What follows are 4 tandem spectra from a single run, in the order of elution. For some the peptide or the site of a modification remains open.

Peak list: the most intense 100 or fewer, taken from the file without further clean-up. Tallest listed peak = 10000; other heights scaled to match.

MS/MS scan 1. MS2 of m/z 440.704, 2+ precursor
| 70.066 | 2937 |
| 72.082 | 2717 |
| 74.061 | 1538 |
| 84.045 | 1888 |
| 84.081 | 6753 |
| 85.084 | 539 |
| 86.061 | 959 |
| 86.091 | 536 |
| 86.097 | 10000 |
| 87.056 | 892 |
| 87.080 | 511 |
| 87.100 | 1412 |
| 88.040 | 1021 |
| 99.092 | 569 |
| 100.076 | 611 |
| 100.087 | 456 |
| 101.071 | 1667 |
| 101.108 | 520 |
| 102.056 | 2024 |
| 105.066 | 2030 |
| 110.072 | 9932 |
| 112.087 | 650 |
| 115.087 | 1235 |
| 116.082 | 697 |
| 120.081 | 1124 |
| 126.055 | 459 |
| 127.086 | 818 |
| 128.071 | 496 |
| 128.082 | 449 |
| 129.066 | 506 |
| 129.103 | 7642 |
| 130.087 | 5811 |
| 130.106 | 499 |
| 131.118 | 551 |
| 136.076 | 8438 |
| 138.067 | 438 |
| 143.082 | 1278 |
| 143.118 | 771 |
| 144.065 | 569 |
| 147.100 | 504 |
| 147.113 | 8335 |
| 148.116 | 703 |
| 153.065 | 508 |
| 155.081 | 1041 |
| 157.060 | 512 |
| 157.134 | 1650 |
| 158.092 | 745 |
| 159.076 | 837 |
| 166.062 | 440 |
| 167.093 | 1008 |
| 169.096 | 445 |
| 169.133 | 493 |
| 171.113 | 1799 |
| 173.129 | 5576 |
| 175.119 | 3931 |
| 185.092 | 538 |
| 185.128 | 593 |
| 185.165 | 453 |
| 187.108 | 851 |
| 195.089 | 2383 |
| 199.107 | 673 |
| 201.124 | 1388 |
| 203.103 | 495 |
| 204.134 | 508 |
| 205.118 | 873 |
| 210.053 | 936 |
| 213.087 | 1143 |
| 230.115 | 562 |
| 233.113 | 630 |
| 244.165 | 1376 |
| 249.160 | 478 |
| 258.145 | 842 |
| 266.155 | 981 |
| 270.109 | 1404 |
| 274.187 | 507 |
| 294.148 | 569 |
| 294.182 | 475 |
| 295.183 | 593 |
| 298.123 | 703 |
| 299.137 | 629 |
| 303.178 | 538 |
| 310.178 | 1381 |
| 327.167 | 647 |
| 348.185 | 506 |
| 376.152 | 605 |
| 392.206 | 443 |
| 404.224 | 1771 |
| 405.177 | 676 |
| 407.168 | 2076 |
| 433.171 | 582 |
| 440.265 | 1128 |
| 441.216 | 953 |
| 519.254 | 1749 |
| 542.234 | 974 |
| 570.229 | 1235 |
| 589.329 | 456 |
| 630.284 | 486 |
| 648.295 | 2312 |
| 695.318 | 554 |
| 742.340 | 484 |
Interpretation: HGPDYYK with an M+1 precursor
Match confidence: very strong
Next best: n/a
Intensity explained: 43% | Backbone bonds with an ion: 5 of 6
Interpreted peaks: 70.066 immonium P | 84.081 immonium K-NH3 | 85.084 immonium K-NH3 isotope | 88.040 immonium D | 101.108 immonium K | 110.072 immonium H | 129.103 y1-H2O+ | 130.087 y1-NH3+ | 130.106 y1-H2O+ isotope | 136.076 immonium Y | 147.113 y1+ | 148.116 y1+ isotope | 167.093 a2+ | 195.089 b2+ | 270.109 internal GPD | 310.178 y2+ | 376.152 internal PDY | 407.168 b4+ | 433.171 internal GPDY | 542.234 a5+ | 570.229 b5+ | 742.340 y6+

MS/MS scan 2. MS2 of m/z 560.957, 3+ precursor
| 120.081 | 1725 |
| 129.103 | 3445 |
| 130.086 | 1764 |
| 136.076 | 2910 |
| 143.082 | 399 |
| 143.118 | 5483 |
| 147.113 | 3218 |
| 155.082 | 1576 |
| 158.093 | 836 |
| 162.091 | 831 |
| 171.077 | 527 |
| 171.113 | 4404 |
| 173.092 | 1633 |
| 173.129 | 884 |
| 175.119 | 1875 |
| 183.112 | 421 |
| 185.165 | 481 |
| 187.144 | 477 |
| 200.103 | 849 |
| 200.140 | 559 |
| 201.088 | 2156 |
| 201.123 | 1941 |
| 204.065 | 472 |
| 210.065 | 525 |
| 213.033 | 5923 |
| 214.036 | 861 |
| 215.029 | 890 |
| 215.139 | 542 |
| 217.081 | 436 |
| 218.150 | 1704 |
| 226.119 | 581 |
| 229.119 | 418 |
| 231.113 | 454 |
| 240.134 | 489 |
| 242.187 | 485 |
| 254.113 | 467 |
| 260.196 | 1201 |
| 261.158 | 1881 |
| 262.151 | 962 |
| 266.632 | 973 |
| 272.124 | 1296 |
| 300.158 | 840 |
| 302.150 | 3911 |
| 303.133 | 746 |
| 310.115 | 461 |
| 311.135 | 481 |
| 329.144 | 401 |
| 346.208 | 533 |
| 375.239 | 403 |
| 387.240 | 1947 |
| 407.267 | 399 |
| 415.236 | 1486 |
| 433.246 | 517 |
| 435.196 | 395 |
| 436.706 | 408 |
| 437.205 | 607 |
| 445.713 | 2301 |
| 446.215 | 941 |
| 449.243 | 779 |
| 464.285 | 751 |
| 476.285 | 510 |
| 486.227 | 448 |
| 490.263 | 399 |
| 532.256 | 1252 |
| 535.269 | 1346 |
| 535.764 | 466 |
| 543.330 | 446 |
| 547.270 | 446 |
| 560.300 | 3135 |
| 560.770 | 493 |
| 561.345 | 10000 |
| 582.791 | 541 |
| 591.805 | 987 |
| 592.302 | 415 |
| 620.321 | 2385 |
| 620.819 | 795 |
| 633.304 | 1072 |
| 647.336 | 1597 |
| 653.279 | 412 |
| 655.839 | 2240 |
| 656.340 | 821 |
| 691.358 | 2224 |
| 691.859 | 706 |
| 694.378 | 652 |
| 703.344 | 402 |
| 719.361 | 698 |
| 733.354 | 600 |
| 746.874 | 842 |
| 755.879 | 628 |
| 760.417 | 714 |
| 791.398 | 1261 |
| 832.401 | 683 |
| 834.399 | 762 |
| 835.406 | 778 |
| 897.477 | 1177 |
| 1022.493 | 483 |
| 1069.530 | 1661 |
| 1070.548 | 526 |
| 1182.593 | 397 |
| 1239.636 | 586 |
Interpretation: VAEAAGLGDHIDK(cm)QAK
Match confidence: moderate
Next best: n/a
Interpreted peaks: 129.103 y1-H2O+ | 130.086 y1-NH3+ | 143.118 a2+ | 147.113 y1+ | 171.113 b2+ | 200.103 internal AAG | 200.140 y2-H2O+ | 201.123 y2-NH3+ | 218.150 y2+ | 254.113 internal AEA-H2O | 272.124 internal AEA | 300.158 b3+ | 310.115 internal GDH | 329.144 internal EAAG | 346.208 y3+ | 449.243 y7++ | 535.269 y9++ | 591.805 y10++ | 592.302 y10++ isotope | 620.321 y11++ | 620.819 y11++ isotope | 647.336 y5+ | 655.839 y12++ | 656.340 y12++ isotope | 691.358 y13++ | 691.859 y13++ isotope | 746.874 y14-H2O++ | 755.879 y14++ | 760.417 y6+ | 791.398 y15++ | 897.477 y7+ | 1069.530 y9+ | 1239.636 y11+

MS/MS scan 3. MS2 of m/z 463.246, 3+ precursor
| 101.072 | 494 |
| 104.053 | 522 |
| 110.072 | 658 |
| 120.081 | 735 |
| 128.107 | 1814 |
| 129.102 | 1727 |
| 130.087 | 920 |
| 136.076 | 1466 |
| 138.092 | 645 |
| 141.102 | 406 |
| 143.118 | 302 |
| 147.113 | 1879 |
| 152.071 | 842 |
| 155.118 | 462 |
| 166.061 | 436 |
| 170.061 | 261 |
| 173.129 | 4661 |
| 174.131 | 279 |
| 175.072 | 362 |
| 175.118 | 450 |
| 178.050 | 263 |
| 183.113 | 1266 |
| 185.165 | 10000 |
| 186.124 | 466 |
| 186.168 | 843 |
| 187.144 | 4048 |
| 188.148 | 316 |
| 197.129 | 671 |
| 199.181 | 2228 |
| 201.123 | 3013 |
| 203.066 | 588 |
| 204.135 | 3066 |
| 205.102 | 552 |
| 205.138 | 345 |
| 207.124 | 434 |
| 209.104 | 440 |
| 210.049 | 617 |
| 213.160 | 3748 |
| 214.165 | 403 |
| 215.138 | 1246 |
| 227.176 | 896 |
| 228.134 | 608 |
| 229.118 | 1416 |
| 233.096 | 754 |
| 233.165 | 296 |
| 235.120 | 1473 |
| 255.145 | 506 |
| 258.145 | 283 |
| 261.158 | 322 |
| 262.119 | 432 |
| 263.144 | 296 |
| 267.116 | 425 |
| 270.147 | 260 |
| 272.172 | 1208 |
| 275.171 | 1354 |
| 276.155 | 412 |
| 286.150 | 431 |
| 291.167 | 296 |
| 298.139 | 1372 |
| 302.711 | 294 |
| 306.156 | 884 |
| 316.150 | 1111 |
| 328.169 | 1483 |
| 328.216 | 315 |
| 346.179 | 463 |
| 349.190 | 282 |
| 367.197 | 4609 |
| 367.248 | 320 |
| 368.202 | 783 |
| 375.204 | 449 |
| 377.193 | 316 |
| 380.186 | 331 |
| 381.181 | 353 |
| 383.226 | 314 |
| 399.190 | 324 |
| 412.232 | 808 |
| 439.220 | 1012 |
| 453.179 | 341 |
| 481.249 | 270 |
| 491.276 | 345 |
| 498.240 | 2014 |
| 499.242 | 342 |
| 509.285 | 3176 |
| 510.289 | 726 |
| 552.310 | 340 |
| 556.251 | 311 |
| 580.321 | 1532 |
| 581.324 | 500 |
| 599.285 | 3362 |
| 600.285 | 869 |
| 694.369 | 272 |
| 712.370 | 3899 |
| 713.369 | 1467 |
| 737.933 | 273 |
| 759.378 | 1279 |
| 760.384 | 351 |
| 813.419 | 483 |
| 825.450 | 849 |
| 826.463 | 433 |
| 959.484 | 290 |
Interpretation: not identified

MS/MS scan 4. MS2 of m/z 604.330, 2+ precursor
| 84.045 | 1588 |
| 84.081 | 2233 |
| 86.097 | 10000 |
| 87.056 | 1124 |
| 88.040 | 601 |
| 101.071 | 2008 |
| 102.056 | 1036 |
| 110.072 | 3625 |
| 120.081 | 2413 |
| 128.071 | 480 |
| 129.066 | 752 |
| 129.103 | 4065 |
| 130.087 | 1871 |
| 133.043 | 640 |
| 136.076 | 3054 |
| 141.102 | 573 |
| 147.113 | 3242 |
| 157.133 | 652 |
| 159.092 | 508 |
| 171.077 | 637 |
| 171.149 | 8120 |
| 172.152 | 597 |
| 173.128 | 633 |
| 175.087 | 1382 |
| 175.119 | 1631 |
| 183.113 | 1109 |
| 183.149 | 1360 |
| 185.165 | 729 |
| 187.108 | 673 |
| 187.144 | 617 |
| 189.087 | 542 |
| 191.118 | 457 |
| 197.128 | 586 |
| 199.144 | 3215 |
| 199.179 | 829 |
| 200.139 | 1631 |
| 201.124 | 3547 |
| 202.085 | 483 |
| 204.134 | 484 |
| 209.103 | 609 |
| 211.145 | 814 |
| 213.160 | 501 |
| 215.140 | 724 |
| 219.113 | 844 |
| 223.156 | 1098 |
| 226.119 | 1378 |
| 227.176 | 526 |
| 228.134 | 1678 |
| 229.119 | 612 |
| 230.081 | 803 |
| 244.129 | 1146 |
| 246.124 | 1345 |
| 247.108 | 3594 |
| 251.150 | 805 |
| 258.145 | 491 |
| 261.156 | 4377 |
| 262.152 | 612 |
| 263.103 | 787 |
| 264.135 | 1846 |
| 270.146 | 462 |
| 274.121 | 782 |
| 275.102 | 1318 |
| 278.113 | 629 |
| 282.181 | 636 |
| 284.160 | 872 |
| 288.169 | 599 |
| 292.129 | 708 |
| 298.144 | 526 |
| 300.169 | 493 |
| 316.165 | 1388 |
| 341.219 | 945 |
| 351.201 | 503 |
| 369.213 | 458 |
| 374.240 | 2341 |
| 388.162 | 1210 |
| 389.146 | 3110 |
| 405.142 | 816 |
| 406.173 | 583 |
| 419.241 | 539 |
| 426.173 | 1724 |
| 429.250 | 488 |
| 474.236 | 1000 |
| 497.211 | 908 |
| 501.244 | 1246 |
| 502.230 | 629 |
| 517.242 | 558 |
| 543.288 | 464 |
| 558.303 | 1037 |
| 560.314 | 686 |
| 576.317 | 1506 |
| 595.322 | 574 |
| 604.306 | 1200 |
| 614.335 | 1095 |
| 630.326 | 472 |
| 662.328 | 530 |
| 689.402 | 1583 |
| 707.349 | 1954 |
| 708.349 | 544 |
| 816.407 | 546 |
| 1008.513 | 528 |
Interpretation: QYNIIW(ox)LNK
Match confidence: moderate
Next best: n/a
Interpreted peaks: 84.045 immonium Q-NH3 | 84.081 immonium K-NH3 | 86.097 immonium L/I | 87.056 immonium N | 101.071 a1+ | 129.103 y1-H2O+ | 130.087 y1-NH3+ | 136.076 immonium Y | 147.113 y1+ | 159.092 immonium W | 244.129 y2-NH3+ | 261.156 y2+ | 264.135 a2+ | 274.121 b2-H2O+ | 275.102 b2-NH3+ | 292.129 b2+ | 341.219 internal NII | 374.240 y3+ | 388.162 b3-H2O+ | 389.146 b3-NH3+ | 406.173 b3+ | 429.250 internal IIW(ox) | 501.244 b4-H2O+ | 502.230 b4-NH3+ | 558.303 y4-H2O+ | 576.317 y4+ | 595.322 parent-H2O++ | 614.335 b5-H2O+ | 689.402 y5+ | 816.407 b6-H2O+

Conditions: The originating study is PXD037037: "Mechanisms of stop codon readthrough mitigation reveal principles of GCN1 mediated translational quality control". Organisms in this study: Caenorhabditis elegans and Homo sapiens. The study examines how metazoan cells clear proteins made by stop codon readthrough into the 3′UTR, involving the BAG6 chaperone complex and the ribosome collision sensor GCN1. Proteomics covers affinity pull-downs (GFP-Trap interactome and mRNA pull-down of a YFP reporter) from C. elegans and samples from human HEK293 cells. Worm lysates were used for GFP-Trap or UV-crosslinked biotinylated-probe mRNA pull-down. Bound proteins were digested on-bead with the iST kit (trypsin) and measured label-free on a Q Exactive HF. Digestion was done with trypsin. Acquisition: HCD on Q Exactive HF.